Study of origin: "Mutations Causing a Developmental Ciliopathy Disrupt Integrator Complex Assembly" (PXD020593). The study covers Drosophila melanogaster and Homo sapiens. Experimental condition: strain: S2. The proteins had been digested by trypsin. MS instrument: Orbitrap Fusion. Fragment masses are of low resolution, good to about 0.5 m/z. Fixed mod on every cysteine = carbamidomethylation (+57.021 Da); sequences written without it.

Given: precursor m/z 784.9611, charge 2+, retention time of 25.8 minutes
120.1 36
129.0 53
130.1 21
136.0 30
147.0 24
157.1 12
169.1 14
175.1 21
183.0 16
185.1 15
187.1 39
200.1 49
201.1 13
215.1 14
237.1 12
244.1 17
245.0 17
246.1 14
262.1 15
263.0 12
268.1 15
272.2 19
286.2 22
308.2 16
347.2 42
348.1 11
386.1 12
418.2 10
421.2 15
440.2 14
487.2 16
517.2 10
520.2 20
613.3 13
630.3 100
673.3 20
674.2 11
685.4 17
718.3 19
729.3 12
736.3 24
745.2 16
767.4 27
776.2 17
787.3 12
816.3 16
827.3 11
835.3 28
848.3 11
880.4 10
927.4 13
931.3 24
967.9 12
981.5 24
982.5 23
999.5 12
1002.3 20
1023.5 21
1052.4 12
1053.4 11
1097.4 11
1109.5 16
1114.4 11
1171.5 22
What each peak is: 147.0 -> y1 +K | 246.1 -> y2 +V | 517.2 -> y5 +AVT | 630.3 -> y6 +L | 767.4 -> y7 +H | 880.4 -> y8 +L | 981.5 -> y9 +T | 1109.5 -> y10 +Q | 685.4 -> y12^2+ +FL | 200.1 -> b2 +AQ | 1052.4 -> b9 | 129.0 -> y1-H2O | 613.3 -> y6-NH3 | 183.0 -> b2-NH3 | 347.2 -> y3 or b3 | 120.1 -> Imm-F
Sequence: AQFLQTLHLAVTVK
Reliability: 99%
Molecular formula: C73H121N19O19; Share of listed intensity explained: 37%; Cleavages seen: 9 of 13; Organism: Drosophila melanogaster; Stretches of unproven order: A1-Q2, F3-L4, A10-T12